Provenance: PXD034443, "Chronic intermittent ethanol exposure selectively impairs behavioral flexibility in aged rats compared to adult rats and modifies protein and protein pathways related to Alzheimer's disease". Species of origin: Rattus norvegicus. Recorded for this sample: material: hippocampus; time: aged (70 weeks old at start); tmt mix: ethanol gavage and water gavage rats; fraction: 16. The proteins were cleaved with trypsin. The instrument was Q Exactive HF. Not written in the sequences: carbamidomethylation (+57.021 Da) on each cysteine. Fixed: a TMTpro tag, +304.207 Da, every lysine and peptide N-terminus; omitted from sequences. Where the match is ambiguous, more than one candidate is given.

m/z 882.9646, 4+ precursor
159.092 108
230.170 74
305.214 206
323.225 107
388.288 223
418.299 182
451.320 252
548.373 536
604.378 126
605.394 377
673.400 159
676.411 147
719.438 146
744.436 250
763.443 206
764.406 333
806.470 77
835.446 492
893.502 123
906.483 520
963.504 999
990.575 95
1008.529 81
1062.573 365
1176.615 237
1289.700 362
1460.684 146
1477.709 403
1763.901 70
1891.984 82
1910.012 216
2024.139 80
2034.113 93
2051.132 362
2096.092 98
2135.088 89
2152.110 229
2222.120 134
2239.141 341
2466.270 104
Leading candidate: LWCAAGVNLSGWKPNEEDSSNGPK
Conf.: 99%
PTMs: only the fixed ones
Calculated mass: 3527.8289 Da
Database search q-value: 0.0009
From protein: C-Jun-amino-terminal kinase-interacting protein 3 (Mapk8ip3, E9PSK7)
Neutral mass: 3527.829 Da
Ion assignments:
mz,ion
159.092,W immonium
305.214,whole tag
418.299,b1
451.320,y1
548.373,y2
604.378,b2
605.394,y3
676.411,internal GWK
719.438,y4
763.443,internal SGWK
764.406,b3
806.470,y5
835.446,b4
893.502,y6
906.483,b5
963.504,b6
1008.529,y7
1062.573,b7
1176.615,b8
1289.700,b9
1460.684,y11-NH3
1477.709,y11
1891.984,y12-H2O
1910.012,y12
2034.113,b13-H2O
2096.092,y13
2135.088,y14-H2O
2222.120,y15-H2O